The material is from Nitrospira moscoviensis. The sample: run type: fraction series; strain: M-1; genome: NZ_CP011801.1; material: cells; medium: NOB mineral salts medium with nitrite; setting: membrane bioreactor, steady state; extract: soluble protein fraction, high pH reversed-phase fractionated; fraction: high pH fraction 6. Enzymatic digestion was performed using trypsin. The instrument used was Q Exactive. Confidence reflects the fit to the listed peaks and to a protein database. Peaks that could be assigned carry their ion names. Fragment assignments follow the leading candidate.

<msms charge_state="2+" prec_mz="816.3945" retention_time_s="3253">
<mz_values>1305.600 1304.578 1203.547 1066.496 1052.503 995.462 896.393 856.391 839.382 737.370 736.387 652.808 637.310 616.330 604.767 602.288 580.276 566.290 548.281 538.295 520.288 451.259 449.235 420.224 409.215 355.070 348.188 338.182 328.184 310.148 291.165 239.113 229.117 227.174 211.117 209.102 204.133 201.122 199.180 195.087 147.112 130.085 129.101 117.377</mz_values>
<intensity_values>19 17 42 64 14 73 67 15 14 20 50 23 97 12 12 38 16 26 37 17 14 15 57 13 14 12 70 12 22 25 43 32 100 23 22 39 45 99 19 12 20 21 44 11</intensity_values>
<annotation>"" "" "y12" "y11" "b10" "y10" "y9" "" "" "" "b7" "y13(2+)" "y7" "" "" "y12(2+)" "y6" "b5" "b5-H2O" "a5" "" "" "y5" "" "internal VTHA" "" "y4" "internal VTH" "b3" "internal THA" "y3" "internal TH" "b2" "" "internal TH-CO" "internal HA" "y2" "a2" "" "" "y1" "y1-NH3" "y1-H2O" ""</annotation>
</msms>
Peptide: DLVTHAVC[Carbamidomethyl]VGMTGSGK - 99%
Modifications: carbamidomethylation on C8 | Molecular formula: C67H114N20O23S2 | Calculated monoisotopic mass: 1630.7807 Da | Precursor mass error: -3.8 ppm | Backbone bonds with an ion: 13 of 15 | Source protein: ATP-binding protein (NITMOv2_0506, A0A0K2G8N2) | Species: Nitrospira moscoviensis